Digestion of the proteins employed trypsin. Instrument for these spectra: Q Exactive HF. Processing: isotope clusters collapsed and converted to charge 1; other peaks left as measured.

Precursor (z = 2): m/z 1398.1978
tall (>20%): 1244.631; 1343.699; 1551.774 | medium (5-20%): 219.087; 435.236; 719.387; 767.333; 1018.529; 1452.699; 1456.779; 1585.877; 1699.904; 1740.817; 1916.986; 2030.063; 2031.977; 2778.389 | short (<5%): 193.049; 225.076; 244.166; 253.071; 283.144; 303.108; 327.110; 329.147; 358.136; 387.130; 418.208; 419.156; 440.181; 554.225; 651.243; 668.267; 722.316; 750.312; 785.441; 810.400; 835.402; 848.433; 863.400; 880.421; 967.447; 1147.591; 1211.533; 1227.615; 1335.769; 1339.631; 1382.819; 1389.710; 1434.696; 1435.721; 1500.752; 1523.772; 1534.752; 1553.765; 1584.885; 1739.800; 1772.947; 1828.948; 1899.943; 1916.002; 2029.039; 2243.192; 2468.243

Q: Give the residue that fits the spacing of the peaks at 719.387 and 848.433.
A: Spacing 129.046 -> glutamate (E), residue mass 129.043.

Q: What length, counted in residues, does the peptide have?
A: It has 24 residues.

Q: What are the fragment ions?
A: 435.236 (y3 +PYR) | 719.387 (y6 +GQV) | 848.433 (y7 +E) | 1018.529 (y9 +GI) | 1147.591 (y10 +E) | 1244.631 (y11 +P) | 1343.699 (y12 +V) | 1456.779 (y13 +L) | 1584.885 (y14 +K) | 1699.904 (y15 +D) | 1828.948 (y16 +E) | 1916.002 (y17 +S) | 2029.039 (y18 +L) | 554.225 (b4) | 668.267 (b5 +N) | 767.333 (b6 +V) | 880.421 (b7 +L) | 967.447 (b8 +S) | 1211.533 (b10 +ED) | 1339.631 (b11 +K) | 1452.699 (b12 +L) | 1551.774 (b13 +V) | 418.208 (y3-NH3) | 1227.615 (y11-NH3) | 2468.243 (y22-NH3) | 651.243 (b5-NH3) | 750.312 (b6-NH3) | 863.400 (b7-NH3) | 1434.696 (b12-H2O) | 1534.752 (b13-NH3) | 283.144 (a2) | 1523.772 (a13) | 1389.710 (precursor-NH3++) | 329.147 (DNV internal) | 358.136 (QDN internal) | 1585.877 (y14 M+1)

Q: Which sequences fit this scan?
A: YFQDNVLSEDKLVPEGIEGQVPYR (secure)

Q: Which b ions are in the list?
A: b4, b5, b6, b7, b8, b10, b11, b12 and b13.

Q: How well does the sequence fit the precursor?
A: m/z calculated: 1398.1980. Resulting error: -0.1 ppm.

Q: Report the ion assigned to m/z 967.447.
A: What appears at m/z 967.447 is b8, namely the first 8 residues (YFQDNVLS), charge 1+.

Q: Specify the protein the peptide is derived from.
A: Inosine-5'-monophosphate dehydrogenase (guaB2, A0ABY3Z4R1), residues 414 to 437.